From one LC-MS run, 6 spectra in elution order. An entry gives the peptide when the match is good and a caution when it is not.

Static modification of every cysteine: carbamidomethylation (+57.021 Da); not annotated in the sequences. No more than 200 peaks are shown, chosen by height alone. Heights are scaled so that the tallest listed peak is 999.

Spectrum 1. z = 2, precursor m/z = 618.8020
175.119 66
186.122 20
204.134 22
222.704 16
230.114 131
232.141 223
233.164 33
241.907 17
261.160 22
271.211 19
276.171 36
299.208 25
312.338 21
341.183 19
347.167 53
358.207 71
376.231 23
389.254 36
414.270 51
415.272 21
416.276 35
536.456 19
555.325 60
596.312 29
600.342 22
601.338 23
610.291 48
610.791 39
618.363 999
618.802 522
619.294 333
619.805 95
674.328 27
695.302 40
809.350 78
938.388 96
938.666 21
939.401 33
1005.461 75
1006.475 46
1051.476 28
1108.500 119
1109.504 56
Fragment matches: y1 +R 175.12, y2 +G 232.14, y3 +N[+0.9840] 347.17, y6 +ANY 695.30, y7 +N 809.35, y8 +E 938.39, y9 +I 1051.48, y10 +G 1108.50, b2 +KG 186.12, b3 +I 299.21, b9 1005.46, b6-NH3 596.31, a3 271.21, p-NH3^2 610.29, p^2 618.80, p-NH3^2 iso1 610.79, y10 iso1 1109.50
Assignment: KGIENANYN[+0.9840]GR [0.99]
Theoretical neutral mass: 1235.5895 Da; Intensity explained: 41%; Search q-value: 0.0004; From protein: Uncharacterized protein aq_616 (aq_616, O66868)

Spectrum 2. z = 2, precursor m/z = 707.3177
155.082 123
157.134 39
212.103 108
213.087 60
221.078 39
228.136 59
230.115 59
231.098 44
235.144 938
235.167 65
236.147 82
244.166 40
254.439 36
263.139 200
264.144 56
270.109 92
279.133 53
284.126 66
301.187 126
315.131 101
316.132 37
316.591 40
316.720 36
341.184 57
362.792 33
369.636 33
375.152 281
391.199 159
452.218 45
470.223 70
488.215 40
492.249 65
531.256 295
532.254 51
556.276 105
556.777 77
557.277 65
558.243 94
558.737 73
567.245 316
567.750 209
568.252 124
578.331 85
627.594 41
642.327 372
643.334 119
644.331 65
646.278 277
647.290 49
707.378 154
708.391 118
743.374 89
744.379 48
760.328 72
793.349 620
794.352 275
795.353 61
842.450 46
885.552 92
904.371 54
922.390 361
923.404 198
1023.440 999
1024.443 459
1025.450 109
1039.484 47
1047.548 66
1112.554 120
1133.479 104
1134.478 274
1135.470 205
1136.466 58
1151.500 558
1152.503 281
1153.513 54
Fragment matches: y2 +SD 221.08, y4 +PG 375.15, y5 +R 531.26, y6 +D 646.28, y7 +F 793.35, y8 +E 922.39, y9 +T 1023.44, y10 +Q 1151.50, b2 +YV 263.14, b3 +Q 391.20, b4 +T 492.25, b8 1039.48, y6-NH3^2 315.13, y8-H2O 904.37, y10-H2O 1133.48, y10-NH3 1134.48, y10-H2O^2 567.25, a2 235.14, int. PG 155.08, int. QT-H2O 212.10, int. TE-H2O 213.09, int. VQ 228.14, int. QT 230.12, int. TE 231.10, a2 iso1 236.15, b2 iso1 264.14, y10-H2O^2 iso1 567.75, y10-H2O^2 iso2 568.25, y7 iso1 794.35, y7 iso2 795.35, y9 iso1 1024.44, y9 iso2 1025.45, y10 iso1 1152.50, y10 iso2 1153.51
Assignment: YVQTEFDRPGSD [0.99]
Theoretical neutral mass: 1412.6208 Da; Intensity explained: 70%; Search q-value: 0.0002; From protein: Porin (aq_1862, O67714)

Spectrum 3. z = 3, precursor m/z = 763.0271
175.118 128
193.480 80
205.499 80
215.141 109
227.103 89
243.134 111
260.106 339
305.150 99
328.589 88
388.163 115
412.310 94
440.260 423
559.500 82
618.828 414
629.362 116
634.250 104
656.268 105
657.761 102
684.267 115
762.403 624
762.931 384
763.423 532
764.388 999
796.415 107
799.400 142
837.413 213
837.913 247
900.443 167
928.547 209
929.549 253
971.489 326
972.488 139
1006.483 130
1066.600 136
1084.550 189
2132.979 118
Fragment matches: y1 +R 175.12, y7 799.40, y8 +T 900.44, y9 +A 971.49, y15^2 837.41, b2 +MQ 260.11, b3 +Q 388.16, y15^2 iso1 837.91, y9 iso1 972.49
Assignment: MQQPEPDDYVIATGETHTVR [0.90]
Theoretical neutral mass: 2286.0587 Da; Intensity explained: 24%; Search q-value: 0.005; From protein: GDP-mannose 4,6-dehydratase (rfbD, O67175)

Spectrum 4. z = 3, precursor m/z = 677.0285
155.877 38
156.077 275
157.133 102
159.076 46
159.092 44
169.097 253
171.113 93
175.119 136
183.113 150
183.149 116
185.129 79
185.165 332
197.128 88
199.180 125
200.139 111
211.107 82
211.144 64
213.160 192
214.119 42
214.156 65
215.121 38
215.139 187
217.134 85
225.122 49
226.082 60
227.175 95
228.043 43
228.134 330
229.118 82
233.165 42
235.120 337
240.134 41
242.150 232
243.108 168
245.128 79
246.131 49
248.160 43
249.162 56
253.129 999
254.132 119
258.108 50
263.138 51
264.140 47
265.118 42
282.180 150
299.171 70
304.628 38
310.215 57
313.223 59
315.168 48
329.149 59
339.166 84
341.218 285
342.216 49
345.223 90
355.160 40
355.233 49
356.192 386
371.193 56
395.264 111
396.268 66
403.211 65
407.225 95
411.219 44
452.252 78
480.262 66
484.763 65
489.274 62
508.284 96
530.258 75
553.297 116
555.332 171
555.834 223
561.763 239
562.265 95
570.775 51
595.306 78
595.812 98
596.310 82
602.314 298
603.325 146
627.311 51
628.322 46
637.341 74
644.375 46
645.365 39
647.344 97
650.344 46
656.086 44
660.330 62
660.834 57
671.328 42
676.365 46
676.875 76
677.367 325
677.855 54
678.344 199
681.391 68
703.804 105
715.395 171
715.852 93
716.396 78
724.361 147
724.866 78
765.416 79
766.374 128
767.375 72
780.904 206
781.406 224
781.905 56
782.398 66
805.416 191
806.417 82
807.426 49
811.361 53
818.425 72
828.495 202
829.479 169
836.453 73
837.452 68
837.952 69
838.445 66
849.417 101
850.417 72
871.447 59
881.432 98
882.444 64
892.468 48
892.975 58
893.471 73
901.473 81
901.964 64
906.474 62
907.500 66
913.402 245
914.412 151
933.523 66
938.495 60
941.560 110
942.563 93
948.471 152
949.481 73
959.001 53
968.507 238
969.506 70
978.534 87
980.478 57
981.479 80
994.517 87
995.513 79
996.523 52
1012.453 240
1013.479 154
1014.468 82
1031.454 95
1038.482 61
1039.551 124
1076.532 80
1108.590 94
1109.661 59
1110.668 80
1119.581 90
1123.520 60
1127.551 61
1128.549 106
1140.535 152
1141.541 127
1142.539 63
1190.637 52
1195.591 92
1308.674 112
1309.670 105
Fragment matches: y1 +H 156.08, y2 +P 253.13, y4 +NI 480.26, y7 +PLD 805.42, y7^2 403.21, y8 +K 933.52, y10 +GE 1119.58, y11^2 +A 595.81, y12^2 +E 660.33, y13^2 +Q 724.36, y14^2 +L 780.90, y16^2 +QL 901.47, b2 +IN 228.13, b3 +Q 356.19, y2-H2O 235.12, y13-NH3^2 715.85, y16-H2O^2 892.47, b2-NH3 211.11, b3-NH3 339.17, b4-NH3 452.25, b8-NH3 893.47, a2 200.14, int. EAG 258.11, int. GEK 315.17, int. QLL 355.23, int. LQE 371.19, int. PLDNI 553.30, y2 iso1 254.13, y11^2 iso1 596.31, y12^2 iso1 660.83, y13^2 iso1 724.87, y14^2 iso1 781.41, y14^2 iso2 781.91, y7 iso1 806.42, y7 iso2 807.43, y16-H2O^2 iso1 892.98
Assignment: INQLLQEAGEKPLDNIPH [0.99]
Theoretical neutral mass: 2028.0640 Da; Intensity explained: 28%; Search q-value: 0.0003; From protein: Heterodisulfide reductase subunit B (hdrB, O66718)

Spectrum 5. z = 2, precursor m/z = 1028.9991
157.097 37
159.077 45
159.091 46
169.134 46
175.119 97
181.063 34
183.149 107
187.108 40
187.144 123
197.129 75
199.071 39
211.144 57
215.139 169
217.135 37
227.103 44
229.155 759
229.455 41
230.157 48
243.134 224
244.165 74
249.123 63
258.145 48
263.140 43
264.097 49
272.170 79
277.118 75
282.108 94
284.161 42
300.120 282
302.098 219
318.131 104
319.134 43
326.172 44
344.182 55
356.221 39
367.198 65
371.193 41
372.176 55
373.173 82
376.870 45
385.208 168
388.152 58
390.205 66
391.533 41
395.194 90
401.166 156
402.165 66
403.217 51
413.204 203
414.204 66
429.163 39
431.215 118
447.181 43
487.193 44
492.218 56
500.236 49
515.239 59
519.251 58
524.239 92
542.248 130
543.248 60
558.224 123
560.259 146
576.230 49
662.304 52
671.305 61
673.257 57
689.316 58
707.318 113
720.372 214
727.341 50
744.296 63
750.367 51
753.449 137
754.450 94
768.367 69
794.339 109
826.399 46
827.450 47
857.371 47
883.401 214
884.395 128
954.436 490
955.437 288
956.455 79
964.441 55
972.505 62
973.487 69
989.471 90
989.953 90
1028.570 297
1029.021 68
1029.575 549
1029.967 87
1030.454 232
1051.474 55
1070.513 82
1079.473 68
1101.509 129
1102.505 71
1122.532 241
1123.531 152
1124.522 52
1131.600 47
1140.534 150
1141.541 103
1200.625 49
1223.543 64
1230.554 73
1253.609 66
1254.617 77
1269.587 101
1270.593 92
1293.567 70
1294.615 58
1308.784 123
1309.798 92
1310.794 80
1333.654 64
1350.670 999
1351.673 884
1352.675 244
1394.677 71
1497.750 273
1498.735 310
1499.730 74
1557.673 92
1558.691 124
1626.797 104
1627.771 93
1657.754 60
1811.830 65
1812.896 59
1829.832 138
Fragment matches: y2 +PL 229.16, y7 720.37, y11 1140.53, y12 +I 1253.61, y13 +P 1350.67, y14 +F 1497.75, y15 +E 1626.80, b3 +EST 318.13, b4 +L 431.22, b5 +E 560.26, b6 +F 707.32, y2-H2O 211.14, y10-H2O 1051.47, y11-H2O 1122.53, b2-H2O 199.07, b3-H2O 300.12, b4-H2O 413.20, b5-H2O 542.25, b6-H2O 689.32, b18-H2O^2 954.44, a4 403.22, int. TL-CO 187.14, int. TL-H2O 197.13, int. TL 215.14, int. LE 243.13, int. EF-CO 249.12, int. EF 277.12, int. TLE-H2O 326.17, int. TLE 344.18, int. IADA 371.19, int. LEF 390.21, int. DAYH 487.19, y2 iso1 230.16, b3 iso1 319.13, b4-H2O iso1 414.20, b5-H2O iso1 543.25, y11-H2O iso1 1123.53, y11 iso1 1141.54, y12 iso1 1254.62, y13 iso1 1351.67, y13 iso2 1352.68
Assignment: ESTLEFPIADAYHDAPAPL [0.90]
Theoretical neutral mass: 2055.9789 Da; Intensity explained: 47%; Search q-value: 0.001; From protein: Cytochrome c oxidase subunit I (coxA2, O67937)

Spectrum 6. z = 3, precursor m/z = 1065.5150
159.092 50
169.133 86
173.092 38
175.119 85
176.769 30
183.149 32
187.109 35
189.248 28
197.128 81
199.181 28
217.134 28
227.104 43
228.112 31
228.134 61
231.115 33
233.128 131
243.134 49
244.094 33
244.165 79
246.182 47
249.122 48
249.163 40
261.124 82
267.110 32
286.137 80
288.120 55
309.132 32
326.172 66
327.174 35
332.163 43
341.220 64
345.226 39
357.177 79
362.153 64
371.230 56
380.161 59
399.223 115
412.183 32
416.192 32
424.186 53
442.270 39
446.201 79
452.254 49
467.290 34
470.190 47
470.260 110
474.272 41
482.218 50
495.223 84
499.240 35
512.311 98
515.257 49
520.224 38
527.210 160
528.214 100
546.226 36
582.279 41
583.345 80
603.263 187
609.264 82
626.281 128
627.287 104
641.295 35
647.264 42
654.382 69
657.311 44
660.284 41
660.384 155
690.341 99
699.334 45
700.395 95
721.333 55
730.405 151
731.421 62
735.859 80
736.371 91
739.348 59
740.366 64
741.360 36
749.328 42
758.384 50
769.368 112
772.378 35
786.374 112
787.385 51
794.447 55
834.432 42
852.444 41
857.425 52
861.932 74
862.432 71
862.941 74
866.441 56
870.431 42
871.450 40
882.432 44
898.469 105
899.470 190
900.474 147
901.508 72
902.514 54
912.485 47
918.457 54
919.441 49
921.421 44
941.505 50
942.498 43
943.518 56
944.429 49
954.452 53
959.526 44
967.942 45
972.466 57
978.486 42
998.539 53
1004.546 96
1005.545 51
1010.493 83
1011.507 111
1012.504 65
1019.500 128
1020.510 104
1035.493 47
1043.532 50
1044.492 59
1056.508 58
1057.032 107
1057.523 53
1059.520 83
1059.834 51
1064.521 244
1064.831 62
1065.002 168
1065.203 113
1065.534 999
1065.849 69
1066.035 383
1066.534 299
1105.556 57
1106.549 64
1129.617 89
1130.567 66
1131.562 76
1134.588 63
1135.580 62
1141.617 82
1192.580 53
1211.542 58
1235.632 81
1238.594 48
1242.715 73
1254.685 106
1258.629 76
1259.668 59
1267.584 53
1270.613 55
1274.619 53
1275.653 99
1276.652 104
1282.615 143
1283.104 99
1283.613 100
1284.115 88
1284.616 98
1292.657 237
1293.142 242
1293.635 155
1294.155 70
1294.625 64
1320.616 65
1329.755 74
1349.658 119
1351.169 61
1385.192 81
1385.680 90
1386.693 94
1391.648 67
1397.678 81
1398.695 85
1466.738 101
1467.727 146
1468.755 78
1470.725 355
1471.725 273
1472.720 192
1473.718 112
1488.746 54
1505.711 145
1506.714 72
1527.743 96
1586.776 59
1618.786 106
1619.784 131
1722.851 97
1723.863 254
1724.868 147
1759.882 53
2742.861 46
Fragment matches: y1 +R 175.12, y5 660.38, y7 +QL 901.51, y9 +EV 1129.62, y10 +L 1242.72, y11 +S 1329.76, y21^2 1292.66, y22^2 +N 1349.66, y23^2 +A 1385.19, y24^2 +Y 1466.74, y25^3 +P 1010.49, b2 +YP 261.12, b3 +Y 424.19, b4 +A 495.22, b5 +N 609.26, y14-NH3^2 871.45, a2 233.13, y7 iso1 902.51
Assignment: YPYANPDEYAHLYEHSLEVQLPFLQR picked at isotope +2 [0.80] / YPYAN[+0.9840]PDEYAHLYEHSLEVQLPFLQR picked at isotope +1 [0.05]
From protein: MEMO1 family protein aq_890 (aq_890, O67039)

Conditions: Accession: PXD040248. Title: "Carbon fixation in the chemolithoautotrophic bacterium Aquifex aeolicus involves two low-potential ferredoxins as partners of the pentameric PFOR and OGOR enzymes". The origin of the sample is Aquifex aeolicus. Sample conditions: strain: VF5; material: cells; medium: SME mineral medium with thiosulfate under H2/CO2; time: late exponential phase; extract: total protein extract (5% SDS), S-Trap digestion. Cleavage enzyme: trypsin. The spectra come from Q Exactive, and fragmentation was by HCD.